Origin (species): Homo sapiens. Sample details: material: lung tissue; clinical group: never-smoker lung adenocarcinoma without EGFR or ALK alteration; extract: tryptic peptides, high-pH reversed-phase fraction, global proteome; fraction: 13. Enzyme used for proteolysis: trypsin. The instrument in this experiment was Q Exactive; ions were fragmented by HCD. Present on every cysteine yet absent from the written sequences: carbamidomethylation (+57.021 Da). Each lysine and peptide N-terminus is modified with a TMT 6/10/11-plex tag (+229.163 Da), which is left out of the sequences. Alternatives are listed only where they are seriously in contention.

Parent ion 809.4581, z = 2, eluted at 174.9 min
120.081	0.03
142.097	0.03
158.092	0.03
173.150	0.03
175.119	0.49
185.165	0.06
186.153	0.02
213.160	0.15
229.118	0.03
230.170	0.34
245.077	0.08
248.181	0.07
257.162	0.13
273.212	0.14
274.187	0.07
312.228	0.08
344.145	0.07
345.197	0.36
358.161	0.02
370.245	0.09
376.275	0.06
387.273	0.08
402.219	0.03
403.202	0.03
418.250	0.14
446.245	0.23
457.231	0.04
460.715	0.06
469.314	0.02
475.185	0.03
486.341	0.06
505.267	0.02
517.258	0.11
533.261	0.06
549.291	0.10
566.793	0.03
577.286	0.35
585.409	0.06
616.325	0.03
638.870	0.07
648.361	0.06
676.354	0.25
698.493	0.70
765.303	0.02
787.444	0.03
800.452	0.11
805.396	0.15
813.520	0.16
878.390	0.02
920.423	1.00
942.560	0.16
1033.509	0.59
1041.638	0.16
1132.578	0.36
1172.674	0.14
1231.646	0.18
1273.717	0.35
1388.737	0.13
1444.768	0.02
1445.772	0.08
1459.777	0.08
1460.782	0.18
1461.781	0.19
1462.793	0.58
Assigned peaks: 175.119 = y(1)+ | 274.187 = y(2)+ | 387.273 = y(3)+ | 486.341 = y(4)+ | 585.409 = y(5)+ | 698.493 = y(6)+ | 813.520 = y(7)+ | 942.560 = y(8)+ | 1041.638 = y(9)+ | 1172.674 = y(10)+ | 1273.717 = y(11)+ | 345.197 = b(1)+ | 446.245 = b(2)+ | 577.286 = b(3)+ | 676.354 = b(4)+ | 805.396 = b(5)+ | 920.423 = b(6)+ | 1033.509 = b(7)+ | 1132.578 = b(8)+ | 1231.646 = b(9)+ | 158.092 = y(1)-NH3+ | 257.162 = y(2)-NH3+ | 370.245 = y(3)-NH3+ | 469.314 = y(4)-NH3+ | 418.250 = a(2)+ | 549.291 = a(3)+ | 648.361 = a(4)+ | 800.452 = prec-H2O++ | 185.165 = internal-LV-CO | 213.160 = internal-LV | 229.118 = internal-VE | 245.077 = internal-ED | 312.228 = internal-LVV | 344.145 = internal-VED | 358.161 = internal-EDL | 457.231 = internal-VEDL | 475.185 = internal-MVED | 230.170 = cleaved tag
Best hit: DTMVEDLVVLVR (confidence 0.99)
Mods: only the fixed ones; Monoisotopic mass: 1616.9010 Da; Protein: Complement component C8 beta chain (C8B, P07358); Location: 417-428; Neutral mass: 1616.902 Da